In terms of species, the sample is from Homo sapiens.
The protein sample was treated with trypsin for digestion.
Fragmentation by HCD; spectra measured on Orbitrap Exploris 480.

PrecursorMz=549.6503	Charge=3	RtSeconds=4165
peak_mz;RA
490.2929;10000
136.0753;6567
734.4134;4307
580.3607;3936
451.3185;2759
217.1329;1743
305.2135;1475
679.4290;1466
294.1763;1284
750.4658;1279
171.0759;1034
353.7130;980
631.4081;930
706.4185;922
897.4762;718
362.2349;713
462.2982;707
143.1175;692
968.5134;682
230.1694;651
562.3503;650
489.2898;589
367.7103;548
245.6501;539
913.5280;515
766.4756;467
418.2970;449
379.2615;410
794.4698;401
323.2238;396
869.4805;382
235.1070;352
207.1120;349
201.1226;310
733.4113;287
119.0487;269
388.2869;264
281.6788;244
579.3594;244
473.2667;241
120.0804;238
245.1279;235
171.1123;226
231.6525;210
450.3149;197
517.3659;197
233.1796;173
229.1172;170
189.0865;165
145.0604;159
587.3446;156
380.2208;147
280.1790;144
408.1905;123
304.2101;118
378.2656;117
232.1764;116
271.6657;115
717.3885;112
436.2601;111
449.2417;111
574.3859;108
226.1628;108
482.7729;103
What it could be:
1. (+304.21)-GQPFYAVEK(+304.21), probability 0.99
Mods: a TMTpro tag on the N-terminus and a TMTpro tag on K9
Chemical formula: C65[13C]14H121N13[15N]4O20
Theoretical neutral mass: 1645.9325 Da
Matched intensity: 78%
Cleavages seen: 8 of 8
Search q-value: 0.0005
Protein's organism: Homo sapiens
Neutral mass: 1645.929 Da
Identified fragments: y1 at 451.3185, y1²⁺ at 226.1628, y2 at 580.3607, y3 at 679.4290, y4 at 750.4658, y5 at 913.5280, b1 at 362.2349, b2 at 490.2929, b3 at 587.3446, b4 at 734.4134, b5 at 897.4762, b6 at 968.5134, y2-H2O at 562.3503, y2-H2O²⁺ at 281.6788, b2-NH3 at 473.2667, b4-NH3 at 717.3885, a2 at 462.2982, a4 at 706.4185, a5 at 869.4805, internal-AV-CO at 143.1175, internal-AV at 171.1123, internal-VE-CO at 201.1226, internal-YA-CO at 207.1120, internal-PF-CO at 217.1329, internal-VE at 229.1172, internal-YA at 235.1070, internal-PF at 245.1279, internal-PFY at 408.1905, imm. F at 120.0804, imm. Y at 136.0753, intact tag at 305.2135